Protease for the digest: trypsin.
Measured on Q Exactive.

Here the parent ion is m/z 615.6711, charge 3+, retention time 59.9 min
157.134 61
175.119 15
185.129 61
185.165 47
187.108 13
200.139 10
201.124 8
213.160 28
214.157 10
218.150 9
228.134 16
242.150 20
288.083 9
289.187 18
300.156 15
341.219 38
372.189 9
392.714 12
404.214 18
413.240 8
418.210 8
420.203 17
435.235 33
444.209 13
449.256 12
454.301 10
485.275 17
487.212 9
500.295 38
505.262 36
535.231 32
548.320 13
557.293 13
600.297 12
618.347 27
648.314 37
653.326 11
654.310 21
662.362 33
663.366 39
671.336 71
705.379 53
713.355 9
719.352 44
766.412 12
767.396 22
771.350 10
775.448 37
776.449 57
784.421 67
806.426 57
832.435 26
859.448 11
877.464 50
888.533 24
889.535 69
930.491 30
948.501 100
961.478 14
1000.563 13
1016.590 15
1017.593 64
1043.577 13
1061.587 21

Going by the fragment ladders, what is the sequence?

Neutral precursor mass: 1843.991 Da, from m/z 615.6711 at charge 3+.

y series, read from the C-terminus, starting from water plus a proton (19.018):
y2 218.150: +199.132 = a mass that would fit A + K
y3 289.187: +71.037 = A
y4 404.214: +115.027 = D
y5 505.262: +101.048 = T
y6 618.347: +113.085 = L/I
y7 705.379: +87.032 = S
y8 806.426: +101.047 = T
y9 877.464: +71.038 = A
y10 948.501: +71.037 = A
y11 1061.587: +113.086 = L/I
From the last y ion to the whole peptide (MH+): 783.41 = a gap that this step does not resolve

The b ladder begins at 1.007 (a proton) and is read from the N-terminus:
b2 185.129: +184.122 = a mass that would fit A + L/I
b3 300.156: +115.027 = D
b5 444.209: +144.053 = a mass that would fit G + S
b6 557.293: +113.084 = L/I
b7 671.336: +114.043 = N
b8 784.421: +113.085 = L/I

So far the sequence reads {184.122}D{144.053}LNLLAATSLTDA{199.132}, with masses in place of the unread parts. L = Leu or Ile.

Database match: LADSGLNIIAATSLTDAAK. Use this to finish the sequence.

LA accounts for the 184.122 gap (calc. 184.121).
SG accounts for the 144.053 gap (calc. 144.053).
AK accounts for the 199.132 gap (calc. 199.132).
The whole peptide comes to 1843.989 Da, against 1843.991 measured.

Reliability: 99%
Ions assigned: 948.501 = y10 | 671.336 = b7 | 784.421 = b8 | 157.134 = a2 | 185.129 = b2 | 806.426 = y8 | 705.379 = y7 | 877.464 = y9 | 505.262 = y5 | 930.491 = y10-H2O | 618.347 = y6 | 767.396 = b8-NH3 | 654.310 = b7-NH3 | 1061.587 = y11 | 404.214 = y4 | 289.187 = y3 | 228.134 = internal LN | 300.156 = b3 | 1043.577 = y11-H2O | 557.293 = b6 | 444.209 = b5 | 766.412 = b8-H2O | 653.326 = b7-H2O | 859.448 = y9-H2O | 200.139 = y2-H2O | 372.189 = internal SGLN | 218.150 = y2 | 201.124 = y2-NH3
Apparently also in the isolation window: VLQLLNLPYR [z=2] - 175.119 = y1 | 213.160 = b2 | 341.219 = b3 | 435.235 = y3 | 454.301 = b4 | 548.320 = y4 | 662.362 = y5 | 775.448 = y6 | 888.533 = y7 | 1016.590 = y8